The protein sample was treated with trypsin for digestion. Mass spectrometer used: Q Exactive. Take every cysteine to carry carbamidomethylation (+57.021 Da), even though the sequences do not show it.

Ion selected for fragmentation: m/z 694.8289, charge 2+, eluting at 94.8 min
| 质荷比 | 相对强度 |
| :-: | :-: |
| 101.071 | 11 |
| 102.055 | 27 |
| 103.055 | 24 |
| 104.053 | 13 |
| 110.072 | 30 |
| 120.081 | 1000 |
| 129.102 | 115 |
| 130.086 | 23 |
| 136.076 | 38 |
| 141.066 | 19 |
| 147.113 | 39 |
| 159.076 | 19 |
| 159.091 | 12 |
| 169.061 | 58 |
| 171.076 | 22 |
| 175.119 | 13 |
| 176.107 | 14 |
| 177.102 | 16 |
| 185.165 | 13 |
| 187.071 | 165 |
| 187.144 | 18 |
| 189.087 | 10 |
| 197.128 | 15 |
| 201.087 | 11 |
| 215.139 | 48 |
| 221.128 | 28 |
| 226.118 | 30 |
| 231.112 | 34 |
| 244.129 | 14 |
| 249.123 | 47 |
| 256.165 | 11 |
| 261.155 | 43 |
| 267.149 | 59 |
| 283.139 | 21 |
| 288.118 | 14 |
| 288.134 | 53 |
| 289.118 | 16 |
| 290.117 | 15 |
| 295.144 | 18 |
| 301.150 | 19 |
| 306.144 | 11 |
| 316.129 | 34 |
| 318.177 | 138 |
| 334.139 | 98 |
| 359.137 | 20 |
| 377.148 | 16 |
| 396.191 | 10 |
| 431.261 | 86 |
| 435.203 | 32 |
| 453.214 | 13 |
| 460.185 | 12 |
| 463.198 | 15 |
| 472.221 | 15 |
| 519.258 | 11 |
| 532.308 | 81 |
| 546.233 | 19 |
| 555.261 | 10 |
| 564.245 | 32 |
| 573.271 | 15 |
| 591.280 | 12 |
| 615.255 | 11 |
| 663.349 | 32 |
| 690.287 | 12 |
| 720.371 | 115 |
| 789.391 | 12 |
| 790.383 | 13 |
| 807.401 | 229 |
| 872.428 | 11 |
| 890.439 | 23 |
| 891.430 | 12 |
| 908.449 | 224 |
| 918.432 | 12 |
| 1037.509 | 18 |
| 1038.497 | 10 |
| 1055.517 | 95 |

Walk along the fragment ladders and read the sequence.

Precursor m/z 694.8289, charge 2+, neutral mass 1387.643 Da.

y series, read from the C-terminus, beginning at water plus a proton (19.018):
y1 147.113: +128.095 = K
y2 261.155: +114.042 = N
y3 318.177: +57.022 = G
y4 431.261: +113.084 = L/I
y5 532.308: +101.047 = T
y6 663.349: +131.041 = M
y7 720.371: +57.022 = G
y8 807.401: +87.030 = S
y9 908.449: +101.048 = T
y10 1055.517: +147.068 = F
From the final y ion to the whole peptide (MH+): 333.13 = perhaps F + W, or M(+15.99) + W (order unknown)

Series: b; read from: N-terminus; start: a proton (1.007):
b 187.071: +186.064 = perhaps W, or A + D, or E + G (order unknown)
b 334.139: +147.068 = F

From these steps alone: [gap 186.064]FFTSGMTLGNK. I and L are not distinguished.

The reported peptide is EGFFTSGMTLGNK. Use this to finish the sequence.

186.064 Da is EG, whose residues add up to 186.064.
The whole peptide comes to 1387.644 Da, against 1387.643 measured.

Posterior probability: 99%
Fragment annotation: [(120.081, "immonium F"), (807.401, "y8"), (908.449, "y9"), (187.071, "b2"), (318.177, "y3"), (129.102, "y1-18"), (720.371, "y7"), (334.139, "b3"), (1055.517, "y10"), (431.261, "y4"), (532.308, "y5"), (267.149, "int(FF-28)"), (169.061, "b2-18"), (215.139, "int(TL)"), (249.123, "int(FT)"), (261.155, "y2"), (147.113, "y1"), (231.112, "int(FT-18)"), (316.129, "b3-18"), (663.349, "y6"), (564.245, "b5-18"), (221.128, "int(FT-28)"), (102.055, "a1"), (890.439, "y9-18"), (130.086, "y1-17"), (171.076, "int(TS-18)"), (301.150, "y3-17"), (159.076, "a2"), (295.144, "int(FF)"), (1037.509, "y10-18"), (187.144, "int(TL-28)"), (377.148, "int(TSGM)"), (463.198, "b4-18"), (290.117, "int(GMT)"), (197.128, "int(TL-18)"), (244.129, "y2-17"), (104.053, "immonium M"), (453.214, "int(GFFT)"), (790.383, "y8-17"), (891.430, "y9-17"), (789.391, "y8-18"), (519.258, "y10-18^2"), (306.144, "a3"), (1038.497, "y10-17"), (396.191, "int(FFT)"), (189.087, "int(TS)")]